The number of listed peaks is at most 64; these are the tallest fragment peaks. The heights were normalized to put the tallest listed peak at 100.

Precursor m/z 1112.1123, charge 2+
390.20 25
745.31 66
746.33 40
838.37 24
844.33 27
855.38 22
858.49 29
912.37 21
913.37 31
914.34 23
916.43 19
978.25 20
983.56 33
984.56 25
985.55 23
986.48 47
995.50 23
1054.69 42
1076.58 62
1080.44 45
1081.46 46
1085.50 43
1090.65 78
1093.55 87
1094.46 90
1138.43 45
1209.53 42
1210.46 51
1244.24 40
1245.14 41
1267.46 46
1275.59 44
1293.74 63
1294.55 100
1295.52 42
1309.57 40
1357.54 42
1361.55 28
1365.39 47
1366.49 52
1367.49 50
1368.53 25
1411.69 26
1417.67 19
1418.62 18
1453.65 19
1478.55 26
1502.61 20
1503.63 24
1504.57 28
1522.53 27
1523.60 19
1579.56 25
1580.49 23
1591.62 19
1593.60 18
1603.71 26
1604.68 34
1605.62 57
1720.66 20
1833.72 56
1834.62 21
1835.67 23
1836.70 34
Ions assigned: {"y4": 390.20, "y7 +LEI": 745.31, "y8 +L": 858.49, "y10 +GA": 986.48, "y13 +EEL": 1357.54, "y14 +F": 1504.57, "y15 +T": 1605.62, "b8": 995.50, "b11 +ELG": 1294.55, "b12 +A": 1365.39, "b13 +L": 1478.55, "b14 +L": 1591.62, "b15 +E": 1720.66, "b16 +I": 1833.72, "y9-NH3": 912.37, "b8-NH3": 978.25, "a7": 838.37, "y7 13C": 746.33, "b11 13C": 1295.52, "b16 13C": 1834.62}
Shortlist: {"LYNNITFEELGALLEIPAAK(+4.03)": "firm"}
Molecular formula: C103H159[2H]4N23O31 | Monoisotopic mass: 2222.2136 Da | Error: -1.6 ppm | Species: Homo sapiens

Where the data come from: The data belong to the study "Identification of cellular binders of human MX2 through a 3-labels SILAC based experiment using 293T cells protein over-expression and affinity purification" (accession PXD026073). The analysed material came from Homo sapiens. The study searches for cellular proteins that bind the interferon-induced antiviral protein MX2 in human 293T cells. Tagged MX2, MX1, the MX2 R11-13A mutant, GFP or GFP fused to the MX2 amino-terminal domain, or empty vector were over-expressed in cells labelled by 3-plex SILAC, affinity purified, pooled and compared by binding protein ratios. The sample: strain: 293T; material: cell lysate; extract: streptavidin affinity purification. Protease used: trypsin. Instrument for these spectra: LTQ Orbitrap Velos. Fragments were measured at unit resolution, so match them within 0.5 m/z.